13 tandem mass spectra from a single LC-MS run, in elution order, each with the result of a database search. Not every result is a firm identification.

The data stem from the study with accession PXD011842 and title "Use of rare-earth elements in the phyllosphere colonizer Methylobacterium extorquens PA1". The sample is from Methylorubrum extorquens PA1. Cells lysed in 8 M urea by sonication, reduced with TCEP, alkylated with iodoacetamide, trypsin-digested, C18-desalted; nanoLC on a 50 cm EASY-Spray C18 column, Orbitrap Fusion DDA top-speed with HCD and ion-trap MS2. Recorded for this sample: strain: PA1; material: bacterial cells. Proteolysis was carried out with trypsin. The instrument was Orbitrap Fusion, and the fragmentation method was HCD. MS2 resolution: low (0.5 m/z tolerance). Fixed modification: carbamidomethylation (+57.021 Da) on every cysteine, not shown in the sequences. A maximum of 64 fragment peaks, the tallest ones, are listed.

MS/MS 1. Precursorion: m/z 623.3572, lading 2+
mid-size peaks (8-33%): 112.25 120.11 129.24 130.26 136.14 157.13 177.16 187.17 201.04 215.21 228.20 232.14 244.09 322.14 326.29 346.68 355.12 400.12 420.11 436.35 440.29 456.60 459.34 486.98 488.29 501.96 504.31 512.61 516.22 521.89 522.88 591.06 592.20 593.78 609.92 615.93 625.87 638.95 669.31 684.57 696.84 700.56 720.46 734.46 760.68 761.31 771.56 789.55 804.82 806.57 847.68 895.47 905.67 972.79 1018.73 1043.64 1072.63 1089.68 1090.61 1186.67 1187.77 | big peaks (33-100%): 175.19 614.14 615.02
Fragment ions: 175.19: y1 +R; 806.57: y7; 905.67: y8 +V; 1018.73: y9 +I; 1089.68: y10 +A; 228.20: b2 +RA; 440.29: b4 +IV; 700.56: b6 +PY; 771.56: b7 +A; 972.79: b9 +NS; 157.13: y1-H2O; 1072.63: y10-NH3; 129.24: a1; 614.14: precursor-H2O(2+); 136.14: imm(Y); 1090.61: y10 M+1
Peptide call: RAIVPYANSVR (confidence 0.99)
Molecular formula: C55H92N18O15
Cleavages seen: 8 of 10

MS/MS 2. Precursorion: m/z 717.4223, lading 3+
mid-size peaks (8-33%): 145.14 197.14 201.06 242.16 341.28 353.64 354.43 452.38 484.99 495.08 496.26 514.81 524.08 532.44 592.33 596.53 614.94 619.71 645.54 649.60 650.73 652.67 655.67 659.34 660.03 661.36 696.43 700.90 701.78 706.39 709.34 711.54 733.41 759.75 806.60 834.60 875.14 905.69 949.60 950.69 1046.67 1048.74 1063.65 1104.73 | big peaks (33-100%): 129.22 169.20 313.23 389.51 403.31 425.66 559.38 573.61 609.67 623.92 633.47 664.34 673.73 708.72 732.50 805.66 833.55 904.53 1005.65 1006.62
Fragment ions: 532.44: y5; 633.47: y6 +T; 732.50: y7 +V; 833.55: y8 +T; 904.53: y9 +A; 1005.65: y10 +T; 1104.73: y11 +V; 673.73: y14(2+) +PSG; 805.66: b8; 403.31: b8(2+); 1046.67: b11 +PSG; 524.08: b11(2+); 573.61: b12(2+) +V; 623.92: b13(2+) +T; 759.75: b16(2+) +ATV; 559.38: b18(3+) +TG; 614.94: b13-H2O(2+); 129.22: a2 or y1-H2O; 711.54: precursor-H2O(3+); 733.41: y7 M+1; 806.60: b8 M+1; 834.60: y8 M+1; 905.69: y9 M+1; 1006.62: y10 M+1
Peptide call: VGKKPVPVPSGVTATVTGQTVK (confidence 0.99)
Molecular formula: C96H168N26O29
Cleavages seen: 9 of 21
From protein: Large ribosomal subunit protein uL6 (rplF, A9W4S5)

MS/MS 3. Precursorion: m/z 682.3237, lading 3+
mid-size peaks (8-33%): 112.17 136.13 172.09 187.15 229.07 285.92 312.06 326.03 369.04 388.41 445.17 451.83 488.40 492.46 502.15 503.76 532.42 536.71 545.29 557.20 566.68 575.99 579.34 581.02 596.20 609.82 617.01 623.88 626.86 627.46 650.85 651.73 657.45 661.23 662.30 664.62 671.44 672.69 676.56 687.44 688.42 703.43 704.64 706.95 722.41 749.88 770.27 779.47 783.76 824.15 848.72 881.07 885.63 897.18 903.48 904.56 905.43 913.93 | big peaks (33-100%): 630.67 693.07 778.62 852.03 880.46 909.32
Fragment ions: 575.99: y10(2+); 657.45: y11(2+) +Y; 693.07: y12(2+) +A; 749.88: y13(2+) +N; 778.62: y14(2+) +G; 880.46: y16(2+) +GF; 909.32: y17(2+) +G; 229.07: b3 +GGN; 661.23: b8; 852.03: y15(2+) or b17(2+); 676.56: precursor-H2O(3+); 136.13: imm(Y); 662.30: b8 M+1
Peptide call: GGNGGFGNAYFTTSTNRAPR (confidence 0.99)
Molecular formula: C87H129N29O29
Cleavages seen: 7 of 19
From protein: GTPase Obg (obg, A9VYM4)

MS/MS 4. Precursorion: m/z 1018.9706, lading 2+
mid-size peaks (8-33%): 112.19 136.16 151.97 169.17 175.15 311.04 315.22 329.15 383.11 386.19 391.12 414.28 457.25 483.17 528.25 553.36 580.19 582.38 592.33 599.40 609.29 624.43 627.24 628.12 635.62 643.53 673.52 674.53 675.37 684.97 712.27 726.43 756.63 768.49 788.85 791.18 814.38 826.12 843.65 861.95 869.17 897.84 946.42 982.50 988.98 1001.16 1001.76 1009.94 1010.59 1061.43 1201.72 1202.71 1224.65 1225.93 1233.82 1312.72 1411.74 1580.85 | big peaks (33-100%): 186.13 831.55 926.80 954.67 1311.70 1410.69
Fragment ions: 175.15: y1 +R; 391.12: y3 +SE; 528.25: y4 +H; 675.37: y5 +F; 831.55: y7 +GV; 946.42: y8 +D; 1061.43: y9 +D; 1224.65: y10 +Y; 1311.70: y11 +S; 1410.69: y12 +V; 1580.85: y14 +GI; 791.18: y14(2+); 861.95: y16(2+) +AA; 926.80: y17(2+) +E; 186.13: b2 +GQ; 315.22: b3 +E; 386.19: b4 +A; 457.25: b5 +A; 627.24: b7 +GI; 726.43: b8 +V; 814.38: y7-NH3; 169.17: b2-NH3; 609.29: b7-H2O; 599.40: a7; 1009.94: precursor-H2O(2+); 136.16: imm(Y); 628.12: b7 M+1; 1312.72: y11 M+1; 1411.74: y12 M+1
Peptide call: GQEAAGIVSYDDGVFHSER (confidence 0.99)
Molecular formula: C87H129N25O32
Cleavages seen: 14 of 18
From protein: Amidophosphoribosyltransferase (purF, A0A1S1P706)

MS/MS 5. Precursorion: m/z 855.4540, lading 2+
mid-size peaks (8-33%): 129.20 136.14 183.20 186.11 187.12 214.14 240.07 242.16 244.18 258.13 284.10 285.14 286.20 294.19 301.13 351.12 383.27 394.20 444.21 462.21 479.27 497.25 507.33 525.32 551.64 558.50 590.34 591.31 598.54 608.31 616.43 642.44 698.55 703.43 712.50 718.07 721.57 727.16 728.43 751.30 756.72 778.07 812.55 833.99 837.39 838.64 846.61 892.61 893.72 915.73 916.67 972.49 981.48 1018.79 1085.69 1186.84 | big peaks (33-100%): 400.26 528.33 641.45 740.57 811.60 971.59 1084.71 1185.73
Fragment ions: 244.18: y3 +PGA; 400.26: y4 +R; 528.33: y5 +Q; 641.45: y6 +I; 740.57: y7 +V; 811.60: y8 +A; 971.59: y9 +C; 1084.71: y10 +L; 1185.73: y11 +T; 698.55: y13(2+) +PL; 727.16: y14(2+) +G; 258.13: b2 +EQ; 525.32: b5 +GPL; 129.20: y2-H2O; 383.27: y4-NH3; 394.20: b4-H2O; 507.33: b5-H2O; 608.31: b6-H2O; 497.25: a5; 846.61: precursor-H2O(2+); 642.44: y6 M+1; 812.55: y8 M+1; 972.49: y9 M+1; 1085.69: y10 M+1; 1186.84: y11 M+1
Peptide call: EQGPLTLCAVIQRPGA (confidence 0.99)
Molecular formula: C73H124N22O23S
Cleavages seen: 11 of 15
From protein: ABC transporter ATPase (TK0001_0925, A0A2N9AJJ5)

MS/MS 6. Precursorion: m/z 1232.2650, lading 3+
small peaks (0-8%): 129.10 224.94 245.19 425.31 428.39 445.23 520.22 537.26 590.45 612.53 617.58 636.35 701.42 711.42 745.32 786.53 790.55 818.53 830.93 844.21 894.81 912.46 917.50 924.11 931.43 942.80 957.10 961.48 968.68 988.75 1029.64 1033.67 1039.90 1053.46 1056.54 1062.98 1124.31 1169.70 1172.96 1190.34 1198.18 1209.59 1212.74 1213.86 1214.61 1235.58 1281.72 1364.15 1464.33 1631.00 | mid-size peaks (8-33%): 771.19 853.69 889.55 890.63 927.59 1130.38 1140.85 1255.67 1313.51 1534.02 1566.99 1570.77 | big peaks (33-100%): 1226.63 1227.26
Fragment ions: 537.26: y4; 1198.18: y21(2+); 1534.02: y28(2+); 129.10: y1-H2O; 520.22: y4-NH3; 711.42: b6-NH3; 1570.77: b29-H2O(2+); 1140.85: y20(2+) or b31(3+)
Peptide call: QMLQKVEITDGGDSDILTGDQIDRTELADFNEK (confidence 0.60) or none of these (confidence 0.40)

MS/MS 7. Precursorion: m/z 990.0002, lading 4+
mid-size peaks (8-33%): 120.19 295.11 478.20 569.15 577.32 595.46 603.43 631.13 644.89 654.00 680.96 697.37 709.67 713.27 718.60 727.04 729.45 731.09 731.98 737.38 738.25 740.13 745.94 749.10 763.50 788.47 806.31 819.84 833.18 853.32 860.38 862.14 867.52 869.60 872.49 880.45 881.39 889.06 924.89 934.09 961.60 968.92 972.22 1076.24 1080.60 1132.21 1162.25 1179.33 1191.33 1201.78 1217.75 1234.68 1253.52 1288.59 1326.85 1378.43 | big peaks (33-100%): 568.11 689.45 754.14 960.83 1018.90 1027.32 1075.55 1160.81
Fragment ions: 833.18: y14(2+); 960.83: y17(2+) +PGT; 1075.55: y19(2+) +DD; 1132.21: y20(2+) +L; 1160.81: y21(2+) +G; 295.11: b2 +MY; 880.45: b7; 603.43: b10(2+) +PNN; 654.00: b11(2+) +T; 1234.68: y11-H2O; 1288.59: b11-H2O; 120.19: imm(F)
Peptide call: MYIHTSFPNNTFALGLDDPGTILWQDKPKQNPAAR (confidence 0.90)
Molecular formula: C179H270N48O52S
Cleavages seen: 9 of 34
From protein: Methanol dehydrogenase, alpha subunit (mxaF, A0A1P8QPB7)

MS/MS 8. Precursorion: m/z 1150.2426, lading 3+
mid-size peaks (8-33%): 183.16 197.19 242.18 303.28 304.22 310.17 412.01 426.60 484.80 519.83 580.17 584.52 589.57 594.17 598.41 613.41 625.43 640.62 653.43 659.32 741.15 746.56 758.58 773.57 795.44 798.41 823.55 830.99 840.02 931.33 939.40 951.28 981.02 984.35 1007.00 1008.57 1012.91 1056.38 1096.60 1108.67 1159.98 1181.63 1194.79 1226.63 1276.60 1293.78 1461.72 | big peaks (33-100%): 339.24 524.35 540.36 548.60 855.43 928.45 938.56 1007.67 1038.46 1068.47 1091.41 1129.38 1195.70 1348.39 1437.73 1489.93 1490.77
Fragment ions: 303.28: y3 +GAR; 823.55: y7; 938.56: y8 +D; 1293.78: y11 +IIE; 1489.93: y13 +PV; 1007.00: y18(2+); 1038.46: b11; 519.83: b11(2+); 548.60: b12(2+) +G; 1194.79: b13 +V; 758.58: b16-H2O(2+); 939.40: y8 M+1; 1490.77: y13 M+1
Peptide call: NCHISGGAGIAGVLEPLQANPVIIEDNCFVGAR (confidence 0.90)
Molecular formula: C148H238N44O47S2
Cleavages seen: 9 of 32
From protein: 2,3,4,5-tetrahydropyridine-2,6-dicarboxylate N-succinyltransferase (dapD, A9W317)

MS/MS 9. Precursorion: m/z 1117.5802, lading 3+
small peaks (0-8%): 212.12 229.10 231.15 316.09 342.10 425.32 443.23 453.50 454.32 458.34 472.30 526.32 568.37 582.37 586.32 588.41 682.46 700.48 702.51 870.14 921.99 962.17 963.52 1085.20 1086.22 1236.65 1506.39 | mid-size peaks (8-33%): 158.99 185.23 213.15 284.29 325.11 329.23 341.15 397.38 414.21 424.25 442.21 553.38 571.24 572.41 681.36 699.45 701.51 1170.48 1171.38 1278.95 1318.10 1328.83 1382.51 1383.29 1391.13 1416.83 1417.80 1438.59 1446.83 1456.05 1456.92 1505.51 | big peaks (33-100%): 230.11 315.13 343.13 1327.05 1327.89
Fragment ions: 701.51: y6; 1416.83: y13; 870.14: y16(2+) +GHQ; 962.17: y18(2+) +AI; 1085.20: y20(2+) +FV; 1170.48: y22(2+) +GL; 1327.05: y25(2+) +PTD; 1391.13: y26(2+) +Q; 158.99: b2 +TG; 230.11: b3 +A; 343.13: b4 +I; 442.21: b5 +V; 571.24: b6 +E; 699.45: b7 +Q; 212.12: b3-H2O; 325.11: b4-H2O; 424.25: b5-H2O; 681.36: b7-H2O; 315.13: a4; 414.21: a5; 1318.10: y25-NH3(2+) or y25-H2O(2+); 443.23: b5 M+1; 682.46: b7-H2O M+1; 1417.80: y13 M+1
Peptide call: TGAIVEQPTDGLFVAIGHQPATGIFEGQLPMR (confidence 0.90)
Molecular formula: C150H236N40O45S
Cleavages seen: 12 of 31
From protein: Thioredoxin reductase (trxB, A0A1S1P1D4)

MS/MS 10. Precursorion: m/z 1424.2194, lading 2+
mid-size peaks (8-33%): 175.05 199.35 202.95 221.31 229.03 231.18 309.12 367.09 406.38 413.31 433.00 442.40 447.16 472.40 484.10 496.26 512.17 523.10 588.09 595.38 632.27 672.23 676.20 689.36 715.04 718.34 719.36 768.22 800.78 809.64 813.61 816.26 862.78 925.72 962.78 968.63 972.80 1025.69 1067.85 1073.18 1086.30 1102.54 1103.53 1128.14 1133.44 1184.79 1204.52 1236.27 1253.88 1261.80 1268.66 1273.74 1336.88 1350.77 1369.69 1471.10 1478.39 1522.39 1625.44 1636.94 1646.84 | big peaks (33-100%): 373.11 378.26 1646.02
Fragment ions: 373.11: y3 +LLK; 800.78: y7; 968.63: y9 +PA; 1025.69: y10 +G; 1268.66: y13 +GEG; 1369.69: y14 +T; 1646.02: y16 +FE; 378.26: b3 +TFE; 1636.94: b15; 231.18: b2-H2O; 1184.79: b11-H2O; 221.31: a2; 689.36: a6; 1646.84: y16 M+1
Peptide call: TFELPEGEVTVFETGEGGPAAEVQLLK (confidence 0.90)
Molecular formula: C128H199N29O44
Cleavages seen: 9 of 26

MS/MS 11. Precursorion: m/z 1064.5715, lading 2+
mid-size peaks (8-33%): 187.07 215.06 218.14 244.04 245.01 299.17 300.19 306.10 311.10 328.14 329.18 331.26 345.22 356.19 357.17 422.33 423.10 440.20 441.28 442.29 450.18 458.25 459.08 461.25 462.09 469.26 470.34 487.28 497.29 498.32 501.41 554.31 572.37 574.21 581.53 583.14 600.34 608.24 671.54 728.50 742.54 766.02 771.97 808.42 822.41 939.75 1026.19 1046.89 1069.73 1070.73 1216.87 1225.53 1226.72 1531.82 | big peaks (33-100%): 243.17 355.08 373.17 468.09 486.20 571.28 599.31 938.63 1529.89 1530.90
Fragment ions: 218.14: y2 +AK; 331.26: y3 +I; 501.41: y5 +AV; 671.54: y7 +GI; 728.50: y8 +G; 938.63: y10 +PL; 1069.73: y11 +M; 1216.87: y12 +F; 1529.89: y15 +PSE; 243.17: b2 +IE; 300.19: b3 +G; 357.17: b4 +G; 486.20: b5 +E; 599.31: b6 +I; 468.09: b5-H2O; 329.18: a4; 458.25: a5; 571.28: a6; 469.26: b5-H2O M+1; 487.28: b5 M+1; 600.34: b6 M+1; 939.75: y10 M+1
Peptide call: IEGGEIPSEFMPLGGIAVIAK (confidence 0.99)
Molecular formula: C97H158N22O29S
Cleavages seen: 13 of 20

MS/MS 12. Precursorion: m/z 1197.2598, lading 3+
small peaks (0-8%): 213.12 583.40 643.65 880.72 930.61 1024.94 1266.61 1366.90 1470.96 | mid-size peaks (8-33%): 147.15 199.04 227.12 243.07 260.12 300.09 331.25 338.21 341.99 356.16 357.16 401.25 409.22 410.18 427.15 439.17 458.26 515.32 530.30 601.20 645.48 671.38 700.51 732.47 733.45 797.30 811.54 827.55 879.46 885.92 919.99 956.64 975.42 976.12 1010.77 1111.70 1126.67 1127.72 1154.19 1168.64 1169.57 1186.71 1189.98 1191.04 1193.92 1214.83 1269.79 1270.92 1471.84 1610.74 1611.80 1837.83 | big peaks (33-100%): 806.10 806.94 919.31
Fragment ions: 147.15: y1 +K; 260.12: y2 +I; 331.25: y3 +A; 645.48: y6 +ENA; 732.47: y7 +S; 879.46: y8 +F; 1111.70: y10 +TM; 1168.64: y11 +G; 1269.79: y12 +T; 1610.74: y15 +PDE; 806.10: y15(2+); 919.31: y17(2+) +PE; 975.42: y18(2+) +L; 243.07: b2 +EL; 356.16: b3 +L; 427.15: b4 +A; 671.38: b6 +PF; 827.55: b8 +GV; 956.64: b9 +E; 1126.67: b11 +AV; 1470.96: b15; 338.21: b3-H2O; 409.22: b4-H2O; 1266.61: b13-H2O; 733.45: y7 M+1; 1270.92: y12 M+1; 1471.84: b15 M+1
Peptide call: ELLAPFGVEAVSAGELGLPEPDETGTMFSENAAIK (confidence 0.99)
Molecular formula: C159H249N37O55S
Cleavages seen: 20 of 34

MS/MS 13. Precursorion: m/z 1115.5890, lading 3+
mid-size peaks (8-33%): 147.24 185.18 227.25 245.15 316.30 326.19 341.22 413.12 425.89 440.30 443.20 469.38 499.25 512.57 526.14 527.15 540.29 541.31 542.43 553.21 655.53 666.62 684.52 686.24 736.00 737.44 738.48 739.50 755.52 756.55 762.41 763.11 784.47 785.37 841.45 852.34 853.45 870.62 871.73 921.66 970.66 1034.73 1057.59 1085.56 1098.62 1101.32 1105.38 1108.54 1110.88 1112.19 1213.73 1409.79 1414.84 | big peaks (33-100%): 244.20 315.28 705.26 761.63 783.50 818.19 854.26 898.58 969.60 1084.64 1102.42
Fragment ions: 147.24: y1 +K; 244.20: y2 +P; 315.28: y3 +A; 443.20: y4 +Q; 542.43: y5 +V; 783.50: y8 +PGS; 898.58: y9 +D; 1084.64: y11 +GE; 1213.73: y12 +E; 227.25: b2 +IL; 326.19: b3 +V; 684.52: b7; 755.52: b8 +A; 870.62: b9 +D; 969.60: b10 +V; 761.63: b15(2+); 818.19: b16(2+) +I; 737.44: b8-H2O; 784.47: y8 M+1; 970.66: b10 M+1; 1085.56: y11 M+1
Peptide call: ILVAEGTADVPVNELIALIAEEGEDPGSVQAPK (confidence 0.99)
Molecular formula: C147H242N36O52
Cleavages seen: 17 of 32